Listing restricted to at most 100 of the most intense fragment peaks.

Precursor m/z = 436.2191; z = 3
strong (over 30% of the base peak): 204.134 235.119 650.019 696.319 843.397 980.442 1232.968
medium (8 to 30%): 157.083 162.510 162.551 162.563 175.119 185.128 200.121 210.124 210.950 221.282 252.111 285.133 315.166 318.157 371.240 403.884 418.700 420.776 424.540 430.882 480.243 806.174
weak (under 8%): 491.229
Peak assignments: y2 204.134 | int PH 235.119 | int HF 285.133 | y3-H2O 315.166 | y4 480.243 | y6 696.319 | y8 980.442
Assignment: KTPHFTDFEGK
Conf.: 0.99
Formula: C60H87N15O18 | Theoretical neutral mass: 1305.6354 Da | Intensity explained: 48% | Bond coverage: 4 of 10 | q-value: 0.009 | Protein: Sodium-coupled neutral amino acid transporter 3a isoform X1 (slc38a3a, A0A6P6QC66) | Neutral mass: 1305.635 Da | Order not shown by the fragments: K1-P3, H4-F5, T6-D7, F8-E9, G10-K11

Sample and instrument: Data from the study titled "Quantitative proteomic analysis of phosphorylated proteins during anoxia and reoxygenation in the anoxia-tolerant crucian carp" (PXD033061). organism=Carassius carassius. Conditions of this sample: material: brain; extract: phosphopeptides (TiO2 enrichment). Digestion: trypsin. Tandem mass spectra were obtained on Q Exactive.